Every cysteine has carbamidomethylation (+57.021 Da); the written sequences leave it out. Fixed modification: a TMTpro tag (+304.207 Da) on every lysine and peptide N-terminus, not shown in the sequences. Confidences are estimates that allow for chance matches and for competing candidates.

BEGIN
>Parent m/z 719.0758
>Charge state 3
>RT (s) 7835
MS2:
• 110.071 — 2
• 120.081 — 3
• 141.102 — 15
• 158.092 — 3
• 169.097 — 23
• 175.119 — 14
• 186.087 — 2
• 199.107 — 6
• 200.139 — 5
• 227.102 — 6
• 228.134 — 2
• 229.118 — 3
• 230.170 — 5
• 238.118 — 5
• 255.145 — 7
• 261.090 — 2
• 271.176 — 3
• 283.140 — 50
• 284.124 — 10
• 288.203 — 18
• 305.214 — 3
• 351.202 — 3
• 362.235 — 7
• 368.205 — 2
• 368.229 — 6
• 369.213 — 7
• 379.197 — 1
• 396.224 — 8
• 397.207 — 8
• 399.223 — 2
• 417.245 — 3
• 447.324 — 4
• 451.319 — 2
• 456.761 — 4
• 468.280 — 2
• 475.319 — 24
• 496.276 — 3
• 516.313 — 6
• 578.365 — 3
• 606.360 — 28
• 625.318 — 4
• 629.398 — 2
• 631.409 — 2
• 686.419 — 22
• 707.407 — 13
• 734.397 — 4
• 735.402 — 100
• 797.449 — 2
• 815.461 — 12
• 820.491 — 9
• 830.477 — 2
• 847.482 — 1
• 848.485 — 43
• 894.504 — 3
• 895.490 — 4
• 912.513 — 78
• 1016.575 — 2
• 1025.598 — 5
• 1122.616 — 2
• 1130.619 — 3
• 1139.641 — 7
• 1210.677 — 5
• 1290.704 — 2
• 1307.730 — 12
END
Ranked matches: {"GLMEIPANLPEGIVEIR": "high, 99%"}
PTMs: only the fixed ones | Formula: C90[13C]7H164N22[15N]2O28S | Calculated monoisotopic mass: 2154.2043 Da | Error: +0.6 ppm | Share of listed intensity explained: 92% | Cleavages seen: 16 of 16 | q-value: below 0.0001 | Species: Homo sapiens | Residues whose order the peaks leave open: none
Labelled peaks:
internal PA-CO	141.10
y1-NH3	158.09
internal PA	169.10
y1	175.12
internal AN	186.09
internal PE-CO	199.11
internal NL-CO	200.14
internal PE	227.10
internal NL	228.13
internal VE	229.12
internal ME	261.09
y2-NH3	271.18
internal PAN	283.14
internal PEG	284.12
y2	288.20
intact tag	305.21
b1	362.24
internal IPAN	396.22
internal LPEG	397.21
internal EGIV	399.22
y3	417.25
a2	447.32
y8++	456.76
b2	475.32
internal PEGIV	496.28
y4	516.31
a3	578.37
b3	606.36
internal PEGIVE	625.32
y5	629.40
y6	686.42
a4	707.41
b4	735.40
y7-H2O	797.45
y7	815.46
a5	820.49
b5-H2O	830.48
b5	848.49
y8-H2O	894.50
y8-NH3	895.49
y8	912.51
b7	1016.58
y9	1025.60
y10-NH3	1122.62
b8	1130.62
y10	1139.64
y11	1210.68
y12-NH3	1290.70
y12	1307.73

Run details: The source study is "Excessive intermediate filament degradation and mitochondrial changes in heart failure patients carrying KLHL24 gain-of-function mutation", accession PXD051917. Species sampled: Homo sapiens. Cardiomyocytes were lysed in SDS, reduced, alkylated, digested with trypsin, labelled with TMTpro, pooled and split into 20 high-pH fractions. FFPE heart tissue was digested label-free. Both were run on nanoLC C18 with Orbitrap Exploris 480 DDA. The protein sample was treated with trypsin for digestion. MS2 spectra: HCD, acquired on Orbitrap Exploris 480.